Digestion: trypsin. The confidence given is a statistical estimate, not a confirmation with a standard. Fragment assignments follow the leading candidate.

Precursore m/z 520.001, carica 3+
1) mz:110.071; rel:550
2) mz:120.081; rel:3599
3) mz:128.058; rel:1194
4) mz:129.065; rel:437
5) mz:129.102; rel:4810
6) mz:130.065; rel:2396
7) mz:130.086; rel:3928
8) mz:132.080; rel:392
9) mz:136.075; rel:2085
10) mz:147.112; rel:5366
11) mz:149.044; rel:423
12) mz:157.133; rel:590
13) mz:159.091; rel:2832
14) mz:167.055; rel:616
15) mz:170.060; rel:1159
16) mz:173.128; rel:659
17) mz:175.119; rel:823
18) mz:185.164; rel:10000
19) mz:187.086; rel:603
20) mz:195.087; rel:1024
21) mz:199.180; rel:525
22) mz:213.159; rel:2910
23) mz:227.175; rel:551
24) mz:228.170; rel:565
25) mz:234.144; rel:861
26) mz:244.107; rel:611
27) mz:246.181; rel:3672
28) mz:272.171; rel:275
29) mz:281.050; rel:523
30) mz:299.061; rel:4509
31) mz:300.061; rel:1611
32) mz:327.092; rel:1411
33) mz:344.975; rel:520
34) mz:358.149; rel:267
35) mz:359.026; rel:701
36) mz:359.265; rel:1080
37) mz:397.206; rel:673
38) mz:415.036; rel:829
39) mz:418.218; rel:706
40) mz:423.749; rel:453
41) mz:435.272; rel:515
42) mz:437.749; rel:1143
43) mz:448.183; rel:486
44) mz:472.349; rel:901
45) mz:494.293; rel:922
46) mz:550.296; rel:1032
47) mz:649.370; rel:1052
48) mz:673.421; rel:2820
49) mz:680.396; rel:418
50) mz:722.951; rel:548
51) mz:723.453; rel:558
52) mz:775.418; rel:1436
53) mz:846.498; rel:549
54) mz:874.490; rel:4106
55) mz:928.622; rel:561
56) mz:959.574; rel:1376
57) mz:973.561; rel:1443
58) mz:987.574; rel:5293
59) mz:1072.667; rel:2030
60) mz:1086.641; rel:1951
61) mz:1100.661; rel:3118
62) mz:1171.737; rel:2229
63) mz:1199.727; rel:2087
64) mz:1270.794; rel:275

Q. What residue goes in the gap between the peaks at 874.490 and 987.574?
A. Spacing 113.084 -> leucine or isoleucine (L/I), residue mass 113.084.

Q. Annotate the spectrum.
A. F immonium at 120.081, y1-H2O at 129.102, y1-NH3 at 130.086, y1 at 147.112, a2 at 185.164, LI-CO internal at 199.180, b2 at 213.159, LI internal at 227.175, y2-H2O at 228.170, y2 at 246.181, y3 at 359.265, FNR internal at 418.218, b7++ at 437.749, y4 at 472.349, b8++ at 494.293, y11++ at 673.421, y12++ at 722.951, y12++ isotope at 723.453, a7 at 846.498, b7 at 874.490, y8 at 928.622, a8 at 959.574, b8 at 987.574, b9 at 1086.641, a10 at 1171.737, b10 at 1199.727

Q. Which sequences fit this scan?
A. IVFNRPFLVLIVK
ID confidence: 0.99

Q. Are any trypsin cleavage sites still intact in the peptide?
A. None present.

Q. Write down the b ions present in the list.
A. b2, b7, b8, b9 and b10.

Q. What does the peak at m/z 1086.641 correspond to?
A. Ion b9 is the peak at m/z 1086.641: the first 9 residues (IVFNRPFLV), charge 1+.